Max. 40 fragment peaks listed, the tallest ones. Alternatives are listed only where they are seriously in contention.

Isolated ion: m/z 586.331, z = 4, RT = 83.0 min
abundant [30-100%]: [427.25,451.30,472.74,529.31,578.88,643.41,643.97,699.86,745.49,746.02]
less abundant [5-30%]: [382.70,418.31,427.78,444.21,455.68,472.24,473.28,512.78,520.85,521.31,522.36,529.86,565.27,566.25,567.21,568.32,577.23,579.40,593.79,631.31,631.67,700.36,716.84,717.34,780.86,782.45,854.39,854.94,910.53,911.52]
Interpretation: (tmtpro)-LYSNAGFEVLGDHIAK(tmtpro) (99%)
Elemental formula: C95[13C]14H170N22[15N]4O30
Intensity explained: 48%
Species: Streptomyces formicae
Neutral mass: 2341.295 Da
Order not shown by the fragments: Y2-N4, F7-E8, V9-L10, G11-H13
Fragment assignments: 643.41 (y9++ or b9++), 745.49 (y11++), 529.31 (y7++ or b7++), 578.88 (y8++), 451.30 (y1), 699.86 (b10++), 716.84 (y10++), 522.36 (y2), 910.53 (b6), 593.79 (b8++), 782.45 (b4), 780.86 (y12++), 418.31 (b1), 911.52 (b6 iso1), 854.39 (b13++)

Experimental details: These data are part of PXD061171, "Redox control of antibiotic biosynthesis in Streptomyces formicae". Biological source: Streptomyces formicae. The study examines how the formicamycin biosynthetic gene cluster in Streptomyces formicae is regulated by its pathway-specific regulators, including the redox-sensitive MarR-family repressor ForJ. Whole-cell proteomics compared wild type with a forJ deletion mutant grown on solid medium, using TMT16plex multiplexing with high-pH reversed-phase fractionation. Cleavage enzyme: trypsin. For these measurements the instrument was Orbitrap Eclipse and fragmentation was done by CID. Expect fragment mass errors of up to 0.5 m/z.